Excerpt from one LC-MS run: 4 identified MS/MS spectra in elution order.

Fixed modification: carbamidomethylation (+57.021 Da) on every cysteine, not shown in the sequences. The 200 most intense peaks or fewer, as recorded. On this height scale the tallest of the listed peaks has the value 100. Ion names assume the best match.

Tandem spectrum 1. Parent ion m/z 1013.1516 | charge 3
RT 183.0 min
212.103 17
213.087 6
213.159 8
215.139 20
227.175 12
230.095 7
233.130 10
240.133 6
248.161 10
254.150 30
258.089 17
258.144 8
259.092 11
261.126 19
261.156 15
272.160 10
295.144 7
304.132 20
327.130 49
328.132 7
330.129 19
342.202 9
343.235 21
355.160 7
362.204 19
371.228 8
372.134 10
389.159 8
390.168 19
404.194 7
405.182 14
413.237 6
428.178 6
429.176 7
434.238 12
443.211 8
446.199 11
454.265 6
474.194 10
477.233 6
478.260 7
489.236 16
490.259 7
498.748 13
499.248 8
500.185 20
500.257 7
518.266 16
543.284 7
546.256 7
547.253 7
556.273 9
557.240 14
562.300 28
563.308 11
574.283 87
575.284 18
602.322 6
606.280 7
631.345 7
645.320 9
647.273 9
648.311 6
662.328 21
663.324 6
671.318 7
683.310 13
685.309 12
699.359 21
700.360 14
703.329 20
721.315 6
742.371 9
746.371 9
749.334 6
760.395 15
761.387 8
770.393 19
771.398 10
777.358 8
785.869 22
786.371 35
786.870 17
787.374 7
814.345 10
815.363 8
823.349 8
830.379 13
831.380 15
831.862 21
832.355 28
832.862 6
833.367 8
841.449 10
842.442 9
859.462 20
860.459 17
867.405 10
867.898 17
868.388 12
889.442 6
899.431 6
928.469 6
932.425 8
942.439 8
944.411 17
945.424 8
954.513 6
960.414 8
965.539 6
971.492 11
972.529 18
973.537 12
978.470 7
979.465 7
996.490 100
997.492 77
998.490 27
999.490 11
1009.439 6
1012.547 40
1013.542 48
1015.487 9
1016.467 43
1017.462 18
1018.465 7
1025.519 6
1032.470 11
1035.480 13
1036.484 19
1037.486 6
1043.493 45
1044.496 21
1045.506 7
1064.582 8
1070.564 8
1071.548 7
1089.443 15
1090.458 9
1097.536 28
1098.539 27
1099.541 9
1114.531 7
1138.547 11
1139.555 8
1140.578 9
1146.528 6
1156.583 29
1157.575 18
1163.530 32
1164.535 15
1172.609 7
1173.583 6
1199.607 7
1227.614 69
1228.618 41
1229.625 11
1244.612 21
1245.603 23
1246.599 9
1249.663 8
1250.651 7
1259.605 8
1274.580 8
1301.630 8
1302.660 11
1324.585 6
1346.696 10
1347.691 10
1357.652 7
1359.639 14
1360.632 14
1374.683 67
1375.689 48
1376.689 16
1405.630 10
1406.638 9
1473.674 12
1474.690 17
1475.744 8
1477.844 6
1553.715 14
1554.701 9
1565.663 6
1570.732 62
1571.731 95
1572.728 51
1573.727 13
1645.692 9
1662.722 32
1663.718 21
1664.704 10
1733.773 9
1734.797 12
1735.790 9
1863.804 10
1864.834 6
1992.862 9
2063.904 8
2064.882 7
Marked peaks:
248.161 → y2 +TK
434.238 → y3 +W
562.300 → y5 +GA
699.359 → y6 +H
770.393 → y7 +A
899.431 → y8 +E
996.490 → y9 +P
498.748 → y9++
1097.536 → y10 +T
1244.612 → y11 +F
1359.639 → y12 +D
1474.690 → y13 +N[+0.9840]
1571.731 → y14 +P
786.371 → y14++
1734.797 → y15 +Y
867.898 → y15++
1863.804 → y16 +E
932.425 → y16++
1992.862 → y17 +E
2063.904 → y18 +A
1032.470 → y18++
1138.547 → y20++ +VI
1259.605 → y22++ +LE
215.139 → b2 +LT
272.160 → b3 +G
371.228 → b4 +V
518.266 → b5 +M[+15.9949]
631.345 → b6 +L
760.395 → b7 +E
859.462 → b8 +V
972.529 → b9 +I
1172.609 → b11 +AE
1301.630 → b24++
978.470 → y9-H2O
671.318 → y12-H2O++
1553.715 → y14-H2O
777.358 → y14-H2O++
1324.585 → y23-NH3++
254.150 → b3-H2O
454.265 → b5-CH4SO
500.257 → b5-H2O
742.371 → b7-H2O
841.449 → b8-H2O
343.235 → a4
240.133 → int(TGV-H2O)
258.144 → int(TGV)
304.132 → int(GVM[+15.9949])
330.129 → int(AEE)
342.202 → int(LEV)
390.168 → int(M[+15.9949]LE)
405.182 → int(TGVM[+15.9949])
413.237 → int(EVIA)
443.211 → int(IAEE)
489.236 → int(VM[+15.9949]LE)
499.248 → y9++ isotope
563.308 → y5 isotope
700.360 → y6 isotope
771.398 → y7 isotope
786.870 → y14++ isotope
787.374 → y14++ 2nd isotope
860.459 → b8 isotope
973.537 → b9 isotope
979.465 → y9-H2O isotope
997.492 → y9 isotope
998.490 → y9 2nd isotope
999.490 → y9 3rd isotope
1098.539 → y10 isotope
1099.541 → y10 2nd isotope
1360.632 → y12 isotope
1572.728 → y14 isotope
1573.727 → y14 2nd isotope
1735.790 → y15 isotope
Candidates, best first: {"LTGVM[+15.9949]LEVIAEEYPN[+0.9840]DFTPEAHGAWTK selected as M+2": 0.90}

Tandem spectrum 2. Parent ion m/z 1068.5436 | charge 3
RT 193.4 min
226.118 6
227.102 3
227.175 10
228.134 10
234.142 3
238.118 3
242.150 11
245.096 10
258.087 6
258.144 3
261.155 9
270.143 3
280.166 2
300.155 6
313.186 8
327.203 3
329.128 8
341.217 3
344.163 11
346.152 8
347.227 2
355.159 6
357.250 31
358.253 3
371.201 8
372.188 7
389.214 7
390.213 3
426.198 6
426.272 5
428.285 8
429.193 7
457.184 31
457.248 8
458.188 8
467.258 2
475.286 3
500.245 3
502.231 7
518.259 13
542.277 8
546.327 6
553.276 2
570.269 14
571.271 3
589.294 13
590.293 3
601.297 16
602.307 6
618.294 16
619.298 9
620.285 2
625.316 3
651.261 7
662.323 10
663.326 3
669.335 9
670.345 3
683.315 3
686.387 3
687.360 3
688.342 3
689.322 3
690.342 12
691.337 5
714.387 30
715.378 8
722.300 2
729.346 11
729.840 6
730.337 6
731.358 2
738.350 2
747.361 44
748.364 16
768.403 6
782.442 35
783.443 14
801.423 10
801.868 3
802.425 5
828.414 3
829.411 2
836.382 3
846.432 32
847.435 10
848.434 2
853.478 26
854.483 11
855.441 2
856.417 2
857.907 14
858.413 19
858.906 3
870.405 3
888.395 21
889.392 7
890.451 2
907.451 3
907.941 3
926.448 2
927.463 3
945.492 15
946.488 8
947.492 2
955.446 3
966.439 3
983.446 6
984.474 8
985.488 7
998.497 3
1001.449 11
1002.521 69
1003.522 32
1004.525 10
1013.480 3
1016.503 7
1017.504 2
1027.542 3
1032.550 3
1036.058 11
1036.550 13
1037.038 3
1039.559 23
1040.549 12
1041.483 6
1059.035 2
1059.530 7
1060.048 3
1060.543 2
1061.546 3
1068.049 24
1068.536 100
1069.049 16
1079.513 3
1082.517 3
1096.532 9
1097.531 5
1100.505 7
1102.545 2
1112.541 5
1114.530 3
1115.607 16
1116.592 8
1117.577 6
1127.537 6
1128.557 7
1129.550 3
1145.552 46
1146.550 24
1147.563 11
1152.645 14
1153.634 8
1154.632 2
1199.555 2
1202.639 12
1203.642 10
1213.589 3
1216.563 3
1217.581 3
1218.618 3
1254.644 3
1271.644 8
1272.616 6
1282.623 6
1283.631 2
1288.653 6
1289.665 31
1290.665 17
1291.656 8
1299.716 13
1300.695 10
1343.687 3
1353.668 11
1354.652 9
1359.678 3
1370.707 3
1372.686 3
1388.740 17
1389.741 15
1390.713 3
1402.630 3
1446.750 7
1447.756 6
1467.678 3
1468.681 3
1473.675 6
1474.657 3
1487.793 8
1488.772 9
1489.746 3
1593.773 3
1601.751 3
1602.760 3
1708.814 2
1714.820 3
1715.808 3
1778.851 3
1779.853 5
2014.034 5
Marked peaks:
261.155 → y2 +NK
389.214 → y3 +Q
518.259 → y4 +E
589.294 → y5 +A
690.342 → y6 +T
747.361 → y7 +G
846.432 → y8 +V
945.492 → y9 +V
1002.521 → y10 +G
1115.607 → y11 +I
1202.639 → y12 +S
1289.665 → y13 +S
1388.740 → y14 +V
1487.793 → y15 +V
258.144 → b3 +SGL
502.231 → b5 +PM[+15.9949]
601.297 → b6 +V
714.387 → b7 +L
801.423 → b8 +S
1016.503 → b11 +GSA
1145.552 → b12 +E
1402.630 → b14 +PC
1473.675 → b15 +A
1601.751 → b16 +Q
1714.820 → b17 +L
371.201 → y3-H2O
372.188 → y3-NH3
500.245 → y4-H2O
729.346 → y7-H2O
828.414 → y8-H2O
1271.644 → y13-H2O
1370.707 → y14-H2O
927.463 → b10-H2O
998.497 → b11-H2O
1127.537 → b12-H2O
686.387 → a7
227.102 → int(EP)
242.150 → int(QL)
245.096 → int(PM[+15.9949])
313.186 → int(AQL)
329.128 → int(PCA)
341.217 → int(QLV)
344.163 → int(PM[+15.9949]V)
457.184 → int(PCAQ)
457.248 → int(LPM[+15.9949]V)
570.269 → int(PCAQL)
669.335 → int(PCAQLV)
390.213 → y3 isotope
458.188 → int(PCAQ) isotope
571.271 → int(PCAQL) isotope
590.293 → y5 isotope
748.364 → y7 isotope
802.425 → b8 isotope
829.411 → y8-H2O isotope
847.435 → y8 isotope
848.434 → y8 2nd isotope
946.488 → y9 isotope
947.492 → y9 2nd isotope
1003.522 → y10 isotope
1004.525 → y10 2nd isotope
1017.504 → b11 isotope
1146.550 → b12 isotope
1203.642 → y12 isotope
1290.665 → y13 isotope
1389.741 → y14 isotope
1602.760 → b16 isotope
Candidates, best first: {"SGLPM[+15.9949]VLSGSAEPCAQLVVSSIGVVGTAEQNK selected as M+2": 0.95}

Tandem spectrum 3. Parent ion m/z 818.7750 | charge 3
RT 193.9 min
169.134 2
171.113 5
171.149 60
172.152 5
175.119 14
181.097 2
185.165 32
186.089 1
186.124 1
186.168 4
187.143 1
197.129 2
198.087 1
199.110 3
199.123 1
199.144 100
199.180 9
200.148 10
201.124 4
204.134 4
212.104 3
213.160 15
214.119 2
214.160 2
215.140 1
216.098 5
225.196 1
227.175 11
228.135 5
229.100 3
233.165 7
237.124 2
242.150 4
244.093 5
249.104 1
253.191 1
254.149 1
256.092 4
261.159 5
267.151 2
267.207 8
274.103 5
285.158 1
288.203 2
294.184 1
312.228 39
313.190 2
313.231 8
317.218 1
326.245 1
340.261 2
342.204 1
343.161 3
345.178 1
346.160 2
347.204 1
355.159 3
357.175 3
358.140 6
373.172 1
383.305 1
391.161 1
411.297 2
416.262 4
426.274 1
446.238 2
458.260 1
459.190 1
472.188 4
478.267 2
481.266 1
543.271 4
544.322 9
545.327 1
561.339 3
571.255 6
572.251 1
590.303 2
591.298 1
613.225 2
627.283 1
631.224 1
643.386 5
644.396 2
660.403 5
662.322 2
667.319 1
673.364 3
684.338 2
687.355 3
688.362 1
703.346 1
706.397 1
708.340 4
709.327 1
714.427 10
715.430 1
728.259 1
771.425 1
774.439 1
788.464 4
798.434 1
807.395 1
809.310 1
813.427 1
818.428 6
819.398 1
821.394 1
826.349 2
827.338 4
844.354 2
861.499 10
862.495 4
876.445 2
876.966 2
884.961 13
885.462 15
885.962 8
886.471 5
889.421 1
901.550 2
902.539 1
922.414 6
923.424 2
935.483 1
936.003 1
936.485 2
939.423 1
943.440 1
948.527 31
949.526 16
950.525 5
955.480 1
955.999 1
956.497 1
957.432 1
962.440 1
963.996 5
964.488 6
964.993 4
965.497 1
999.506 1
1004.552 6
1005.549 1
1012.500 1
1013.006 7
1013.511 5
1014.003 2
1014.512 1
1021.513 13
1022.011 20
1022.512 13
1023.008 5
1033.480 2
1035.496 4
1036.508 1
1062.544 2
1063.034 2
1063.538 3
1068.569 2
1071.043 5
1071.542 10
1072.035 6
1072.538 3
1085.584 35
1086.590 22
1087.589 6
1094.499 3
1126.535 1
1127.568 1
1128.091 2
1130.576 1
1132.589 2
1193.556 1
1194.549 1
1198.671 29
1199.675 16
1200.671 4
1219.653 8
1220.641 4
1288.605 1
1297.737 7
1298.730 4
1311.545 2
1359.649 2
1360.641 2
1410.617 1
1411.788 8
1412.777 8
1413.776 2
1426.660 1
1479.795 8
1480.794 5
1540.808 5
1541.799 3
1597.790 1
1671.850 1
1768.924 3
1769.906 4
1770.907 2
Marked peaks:
175.119 → y1 +R
288.203 → y2 +L
416.262 → y3 +Q
544.322 → y4 +Q
643.386 → y5 +V
714.427 → y6 +A
861.499 → y7 +F
948.527 → y8 +S
1085.584 → y9 +H
1198.671 → y10 +L
1297.737 → y11 +V
1411.788 → y12 +N
706.397 → y12++
1540.808 → y13 +E
1671.850 → y14 +M
1768.924 → y15 +P
884.961 → y15++
935.483 → y16++ +T
963.996 → y17++ +G
1021.513 → y18++ +N[+0.9840]
1071.043 → y19++ +V
199.144 → b2 +VV
312.228 → b3 +I
411.297 → b4 +V
1068.569 → y9-NH3
876.445 → y15-NH3++
955.480 → y17-NH3++
1012.500 → y18-H2O++
1013.006 → y18-NH3++
171.149 → a2
171.113 → int(AV)
181.097 → int(TP-H2O)
185.165 → int(VI-CO)
186.124 → int(NV-CO)
199.110 → int(TP)
213.160 → int(VI)
214.119 → int(NV)
216.098 → int(EN-CO)
228.135 → int(VQ)
229.100 → int(PM)
242.150 → int(QL)
244.093 → int(EN)
256.092 → int(N[+0.9840]GT-H2O)
274.103 → int(N[+0.9840]GT)
343.161 → int(ENV)
358.140 → int(PME)
373.172 → int(VN[+0.9840]GT)
446.238 → int(FAVQ)
459.190 → int(TPME)
472.188 → int(PMEN)
571.255 → int(PMENV)
684.338 → int(PMENVL)
172.152 → a2 isotope
186.168 → int(VI-CO) isotope
200.148 → b2 isotope
313.231 → b3 isotope
545.327 → y4 isotope
715.430 → y6 isotope
862.495 → y7 isotope
885.462 → y15++ isotope
885.962 → y15++ 2nd isotope
886.471 → y15++ 3rd isotope
949.526 → y8 isotope
950.525 → y8 2nd isotope
1013.511 → y18-NH3++ isotope
1014.003 → y18-NH3++ 2nd isotope
1014.512 → y18-NH3++ 3rd isotope
1022.011 → y18++ isotope
1022.512 → y18++ 2nd isotope
1023.008 → y18++ 3rd isotope
1071.542 → y19++ isotope
1072.035 → y19++ 2nd isotope
1072.538 → y19++ 3rd isotope
1086.590 → y9 isotope
1087.589 → y9 2nd isotope
1199.675 → y10 isotope
1200.671 → y10 2nd isotope
1298.730 → y11 isotope
1541.799 → y13 isotope
Candidates, best first: {"VVIVN[+0.9840]GTPMENVLHSFAVQQLR selected as M+2": 0.90}

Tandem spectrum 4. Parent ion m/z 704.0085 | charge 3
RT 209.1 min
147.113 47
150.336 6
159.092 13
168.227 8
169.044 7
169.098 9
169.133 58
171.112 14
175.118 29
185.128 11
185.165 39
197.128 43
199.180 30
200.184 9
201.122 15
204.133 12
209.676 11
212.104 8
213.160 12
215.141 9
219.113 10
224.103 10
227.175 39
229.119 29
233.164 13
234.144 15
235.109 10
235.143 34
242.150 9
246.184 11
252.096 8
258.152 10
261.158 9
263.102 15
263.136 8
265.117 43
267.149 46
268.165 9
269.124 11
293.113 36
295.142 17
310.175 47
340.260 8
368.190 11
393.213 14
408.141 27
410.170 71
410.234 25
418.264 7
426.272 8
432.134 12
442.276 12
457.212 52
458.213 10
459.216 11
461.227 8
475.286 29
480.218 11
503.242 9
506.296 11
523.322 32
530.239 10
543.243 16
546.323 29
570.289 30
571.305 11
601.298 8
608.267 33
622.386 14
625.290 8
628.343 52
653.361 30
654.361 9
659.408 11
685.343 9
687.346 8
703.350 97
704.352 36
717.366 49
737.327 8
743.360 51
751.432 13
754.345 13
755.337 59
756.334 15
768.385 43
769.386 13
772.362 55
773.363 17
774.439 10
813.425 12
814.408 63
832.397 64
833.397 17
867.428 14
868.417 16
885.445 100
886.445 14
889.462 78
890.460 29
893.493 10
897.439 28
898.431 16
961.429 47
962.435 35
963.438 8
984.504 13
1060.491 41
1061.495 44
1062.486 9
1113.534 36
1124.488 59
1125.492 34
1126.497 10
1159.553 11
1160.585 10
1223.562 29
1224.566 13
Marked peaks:
147.113 → y1 +K
310.175 → y2 +Y
457.212 → y3 +M[+15.9949]
570.289 → y4 +L
717.366 → y5 +F
832.397 → y6 +D
961.429 → y7 +E
1124.488 → y8 +Y
1223.562 → y9 +V
269.124 → b3 +NGP
368.190 → b4 +V
625.290 → b7 +EGA
772.362 → b8 +F
885.445 → b9 +I
984.504 → b10 +V
393.213 → y3-CH4SO
506.296 → y4-CH4SO
653.361 → y5-CH4SO
768.385 → y6-CH4SO
1060.491 → y8-CH4SO
252.096 → b3-NH3
480.218 → b5-NH3
608.267 → b7-NH3
754.345 → b8-H2O
755.337 → b8-NH3
867.428 → b9-H2O
868.417 → b9-NH3
408.141 → int(YED)
601.298 → int(PVEGAF)
458.213 → y3 isotope
654.361 → y5-CH4SO isotope
756.334 → b8-NH3 isotope
769.386 → y6-CH4SO isotope
773.363 → b8 isotope
833.397 → y6 isotope
886.445 → b9 isotope
962.435 → y7 isotope
963.438 → y7 2nd isotope
1061.495 → y8-CH4SO isotope
1125.492 → y8 isotope
1126.497 → y8 2nd isotope
1224.566 → y9 isotope
Candidates, best first: {"NGPVEGAFIVYEDFLM[+15.9949]YK selected as M+2": 0.99}

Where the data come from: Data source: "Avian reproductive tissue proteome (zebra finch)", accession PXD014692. The sample analysed here came from Taeniopygia guttata. The digest was prepared with trypsin. Instrument: Q Exactive, HCD.